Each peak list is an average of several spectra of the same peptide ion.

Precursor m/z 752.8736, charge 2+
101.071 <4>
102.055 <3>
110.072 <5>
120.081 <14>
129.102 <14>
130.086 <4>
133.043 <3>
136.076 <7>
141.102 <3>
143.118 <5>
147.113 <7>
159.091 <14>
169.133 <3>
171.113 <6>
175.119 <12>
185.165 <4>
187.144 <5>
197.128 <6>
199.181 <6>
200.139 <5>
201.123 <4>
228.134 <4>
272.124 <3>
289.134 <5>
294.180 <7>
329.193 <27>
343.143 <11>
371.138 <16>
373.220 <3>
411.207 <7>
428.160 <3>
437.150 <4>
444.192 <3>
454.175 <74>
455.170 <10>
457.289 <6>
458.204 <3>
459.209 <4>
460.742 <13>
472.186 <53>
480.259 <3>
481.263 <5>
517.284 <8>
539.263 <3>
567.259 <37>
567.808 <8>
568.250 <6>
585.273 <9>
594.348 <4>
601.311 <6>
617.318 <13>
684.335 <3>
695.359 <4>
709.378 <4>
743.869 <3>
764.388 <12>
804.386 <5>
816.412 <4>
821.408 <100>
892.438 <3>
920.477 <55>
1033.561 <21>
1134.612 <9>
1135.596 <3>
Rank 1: C[Pyro-carbamidomethyl]NLTLVGFC[Carbamidomethyl]KPGR - very high, 99%
Modified residues: cyclised carbamidomethylation on C1 and carbamidomethylation on C9; Protein match: Sulfur carrier protein FdhD (fdhD, P32177)
Identified fragments: 175.12 y1 | 329.19 y3 | 457.29 y4 | 617.32 y5 | 764.39 y6 | 821.41 y7 | 411.21 y7^2+ | 920.48 y8 | 460.74 y8^2+ | 1033.56 y9 | 517.28 y9^2+ | 1134.61 y10 | 567.81 y10^2+ | 371.14 b3 | 472.19 b4 | 585.27 b5 | 684.34 b6 | 804.39 y7-17 | 454.18 b4-18 | 567.26 b5-18 | 343.14 a3 | 444.19 a4 | 743.87 precursor-18^2+ | 200.14 internal-NL-28 | 228.13 internal-NL | 289.13 internal-C[Carbamidomethyl]K | 120.08 F immonium | 133.04 C(cam) immonium

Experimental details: Source organism: Escherichia coli. Which fragmentation method? HCD.